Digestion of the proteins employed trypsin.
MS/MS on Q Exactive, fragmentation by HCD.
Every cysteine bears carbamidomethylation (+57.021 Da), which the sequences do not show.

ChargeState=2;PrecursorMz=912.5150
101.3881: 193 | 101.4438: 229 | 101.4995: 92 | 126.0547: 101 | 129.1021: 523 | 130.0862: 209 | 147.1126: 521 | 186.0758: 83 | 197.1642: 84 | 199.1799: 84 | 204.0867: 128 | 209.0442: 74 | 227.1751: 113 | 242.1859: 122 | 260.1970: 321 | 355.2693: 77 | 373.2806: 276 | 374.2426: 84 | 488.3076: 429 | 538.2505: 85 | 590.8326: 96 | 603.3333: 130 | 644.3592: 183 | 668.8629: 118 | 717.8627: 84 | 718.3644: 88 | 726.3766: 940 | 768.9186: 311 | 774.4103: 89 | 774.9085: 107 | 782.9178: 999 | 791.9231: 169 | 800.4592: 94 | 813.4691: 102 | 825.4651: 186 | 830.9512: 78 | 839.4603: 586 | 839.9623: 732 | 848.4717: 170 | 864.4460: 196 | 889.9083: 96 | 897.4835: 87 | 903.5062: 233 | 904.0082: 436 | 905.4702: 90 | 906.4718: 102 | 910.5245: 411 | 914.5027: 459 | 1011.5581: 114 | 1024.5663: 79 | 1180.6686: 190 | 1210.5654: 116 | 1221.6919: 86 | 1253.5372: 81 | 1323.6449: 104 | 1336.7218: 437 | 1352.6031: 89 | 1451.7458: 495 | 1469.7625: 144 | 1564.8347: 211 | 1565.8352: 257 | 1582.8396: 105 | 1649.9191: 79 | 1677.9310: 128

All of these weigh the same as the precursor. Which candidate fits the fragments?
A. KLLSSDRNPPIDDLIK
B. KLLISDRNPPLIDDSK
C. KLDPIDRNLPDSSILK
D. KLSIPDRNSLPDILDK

(A)

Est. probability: 0.99
Fragment assignments:
  129.1021 y1-H2O
  130.0862 y1-NH3
  147.1126 y1
  199.1799 int. LL-CO
  227.1751 int. LL
  242.1859 b2
  260.1970 y2
  355.2693 b3
  373.2806 y3
  488.3076 y4
  538.2505 int. PPIDD
  590.8326 y10²⁺
  603.3333 y5
  644.3592 b6
  668.8629 b12²⁺
  717.8627 b13-NH3²⁺
  718.3644 b13-NH3²⁺ iso1
  726.3766 b13²⁺
  774.4103 b14-NH3²⁺
  774.9085 b14-NH3²⁺ iso1
  782.9178 b14²⁺
  791.9231 y14²⁺
  800.4592 b7
  813.4691 y7
  830.9512 b15-NH3²⁺
  839.4603 b15²⁺
  839.9623 b15²⁺ iso1
  848.4717 y15²⁺
  897.4835 b8-NH3
  903.5062 prec-H2O²⁺
  904.0082 prec-NH3²⁺
  910.5245 y8
  914.5027 b8
  1011.5581 b9
  1024.5663 y9
  1180.6686 y10
  1221.6919 b11
  1336.7218 b12
  1451.7458 b13
  1469.7625 y13
  1564.8347 b14
  1565.8352 b14 iso1
  1582.8396 y14